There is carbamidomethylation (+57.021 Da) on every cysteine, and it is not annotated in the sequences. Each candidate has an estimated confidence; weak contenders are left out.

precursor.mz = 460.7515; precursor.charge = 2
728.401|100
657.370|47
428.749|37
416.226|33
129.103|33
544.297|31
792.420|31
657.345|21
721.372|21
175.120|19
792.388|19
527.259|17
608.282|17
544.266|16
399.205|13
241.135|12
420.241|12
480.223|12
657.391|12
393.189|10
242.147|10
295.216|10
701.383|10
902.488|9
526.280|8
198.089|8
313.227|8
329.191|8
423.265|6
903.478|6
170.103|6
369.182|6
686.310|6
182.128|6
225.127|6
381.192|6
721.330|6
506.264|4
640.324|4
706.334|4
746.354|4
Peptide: KAIQSAM[+15.9949]R [confident, 99%]
Monoisotopic mass: 919.4909 Da; Bonds covered: 6 of 7; Order not shown by the fragments: A6-M7
Ions assigned:
175.120: y1+
393.189: y3+
480.223: y4+
608.282: y5+
721.372: y6+
792.388: y7+
313.227: b3+
329.191: y3-CH4SO+
416.226: y4-CH4SO+
657.370: y6-CH4SO+
182.128: b2-H2O+
295.216: b3-H2O+
423.265: b4-H2O+
728.401: b7-H2O+
428.749: precursor-CH4SO++

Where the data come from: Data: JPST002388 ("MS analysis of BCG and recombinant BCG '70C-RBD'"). Recorded for this sample: organism: Mycobacterium bovis BCG; medium: Sauton medium; extract: SDS-PAGE gel band, in-gel trypsin digest. The peptides result from digestion with trypsin. Instrument: TripleTOF 5600.